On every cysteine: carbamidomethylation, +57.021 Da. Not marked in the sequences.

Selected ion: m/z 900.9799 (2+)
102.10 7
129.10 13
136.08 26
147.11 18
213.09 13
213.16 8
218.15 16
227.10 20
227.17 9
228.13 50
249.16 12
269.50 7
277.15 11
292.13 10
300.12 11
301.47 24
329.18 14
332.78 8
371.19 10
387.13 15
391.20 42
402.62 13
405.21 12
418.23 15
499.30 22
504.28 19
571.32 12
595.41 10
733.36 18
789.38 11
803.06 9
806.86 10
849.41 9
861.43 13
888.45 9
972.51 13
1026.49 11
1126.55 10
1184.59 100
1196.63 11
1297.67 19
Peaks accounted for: y5 (499.30); y10 (972.51); y12 +PD (1184.59); y13 +L (1297.67); b2 +VQ (228.13); b3 +Y (391.20); b4 +L (504.28); int(PD) (213.09); int(LL) (227.17); int(YL-CO) (249.16); int(YL) (277.15); int(QY) (292.13); int(QYL) (405.21); imm Y (136.08)
Ranking:
* VQYLLPDGSTLDVGPAR | highly likely
Modifications: none; Elemental formula: C80H129N21O26; Matched intensity: 52%; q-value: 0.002; Observed mass: 1799.945 Da; Order not fixed by the main ion series: V1-Q2, P6-D7, G8-D12, V13-R17

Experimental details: The sample was taken from Sus scrofa domesticus. The digest was prepared with trypsin. Note that the data were acquired on Q Exactive HF with HCD fragmentation.